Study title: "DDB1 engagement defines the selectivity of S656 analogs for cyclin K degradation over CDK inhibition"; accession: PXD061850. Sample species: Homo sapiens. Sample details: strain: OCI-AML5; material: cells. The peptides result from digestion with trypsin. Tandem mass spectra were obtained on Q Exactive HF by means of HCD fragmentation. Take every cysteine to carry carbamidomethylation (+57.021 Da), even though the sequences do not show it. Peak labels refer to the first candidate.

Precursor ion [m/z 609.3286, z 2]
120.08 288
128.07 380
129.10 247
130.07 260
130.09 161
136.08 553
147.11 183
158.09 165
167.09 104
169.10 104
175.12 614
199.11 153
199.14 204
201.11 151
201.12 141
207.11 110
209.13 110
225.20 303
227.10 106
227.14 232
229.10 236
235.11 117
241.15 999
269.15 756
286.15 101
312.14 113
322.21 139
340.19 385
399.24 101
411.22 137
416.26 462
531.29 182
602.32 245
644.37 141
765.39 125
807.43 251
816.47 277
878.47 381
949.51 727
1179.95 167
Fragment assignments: 136.08 imm(Y); 158.09 y(1)-17; 175.12 y(1); 207.11 int AY-28; 235.11 int AY; 241.15 a(2); 269.15 b(2); 286.15 y(2)-17; 340.19 b(3); 399.24 y(3)-17; 411.22 b(4); 416.26 y(3); 531.29 y(4); 644.37 y(5); 807.43 y(6); 878.47 y(7); 949.51 y(8)
Match: [Delta:H(2)C(2)]-LEAAYLDLQR
Match probability: 90%
Other candidates: none close
Share of listed intensity explained: 58%
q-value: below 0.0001
Source protein: Tubulin-specific chaperone A (TBCA, O75347)
Taxon: Homo sapiens
Observed mass: 1216.643 Da
Order taken from the database: L1-E2, L8-Q9